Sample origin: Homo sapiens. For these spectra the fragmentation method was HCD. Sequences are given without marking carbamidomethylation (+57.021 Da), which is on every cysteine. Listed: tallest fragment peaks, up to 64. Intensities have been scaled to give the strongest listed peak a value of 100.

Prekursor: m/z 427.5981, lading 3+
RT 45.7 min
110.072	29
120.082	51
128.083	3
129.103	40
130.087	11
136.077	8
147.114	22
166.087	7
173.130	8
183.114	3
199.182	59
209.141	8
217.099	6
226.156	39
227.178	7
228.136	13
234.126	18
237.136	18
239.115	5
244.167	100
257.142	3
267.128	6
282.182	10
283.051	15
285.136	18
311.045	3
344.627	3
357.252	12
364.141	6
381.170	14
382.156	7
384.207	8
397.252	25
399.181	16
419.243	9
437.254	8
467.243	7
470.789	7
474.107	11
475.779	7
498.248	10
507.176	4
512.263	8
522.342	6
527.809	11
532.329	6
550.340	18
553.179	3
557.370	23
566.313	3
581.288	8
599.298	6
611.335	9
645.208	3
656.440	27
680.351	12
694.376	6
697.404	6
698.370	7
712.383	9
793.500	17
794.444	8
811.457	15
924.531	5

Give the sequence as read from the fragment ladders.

In neutral form, the 3+ precursor at m/z 427.5981 has a mass of 1279.772 Da.

y-ion ladder, read starting at the C-terminus, from H2O plus a proton (19.018):
y1 147.114: +128.096 = K
y2 244.167: +97.053 = P
y3 357.252: +113.085 = L/I
y5 557.370: +200.118 = a gap consistent with L/I + S, or T + V
y6 656.440: +99.070 = V
y7 793.500: +137.060 = H
Between the last y ion and the whole peptide (MH+): 487.28 = a gap (residues unknown)

b series read N-terminus first; origin at a proton (1.007):
b2 227.178: +226.171 = tentatively L/I + L/I
b? 924.531: +697.353 = a gap (residues unknown)
From the end of the b ladder to the whole peptide (MH+, less water): 338.24 = a gap (residues unknown)

Between the cleavages of b 227.178 and y 793.500, by the precursor mass: 261.11 = a gap consistent with F + N

What the steps support is <gap 226.171><gap 261.11>HV<gap 200.118>LPK; they leave the rest open. Leu and Ile weigh the same, so both are written L.

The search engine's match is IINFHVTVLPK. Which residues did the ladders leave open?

- II: calculated 226.168, observed 226.171
- NF: calculated 261.111, observed 261.11
- TV: calculated 200.116, observed 200.118
Total: 1279.765 Da calculated, 1279.772 Da from the precursor.

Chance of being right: 0.99
Marked peaks: 110.072 (immonium H), 120.082 (immonium F), 129.103 (y1-H2O), 130.087 (y1-NH3), 147.114 (y1), 199.182 (a2), 209.141 (int HV-CO), 226.156 (y2-H2O), 227.178 (b2), 228.136 (int IN), 237.136 (int HV), 244.167 (y2), 257.142 (int FH-CO), 285.136 (int FH), 357.252 (y3), 384.207 (int FHV), 397.252 (y7++), 399.181 (int NFH), 437.254 (int HVTV), 470.789 (y8++), 498.248 (int NFHV), 512.263 (int INFH), 527.809 (y9++), 557.370 (y5), 656.440 (y6), 793.500 (y7), 924.531 (b8)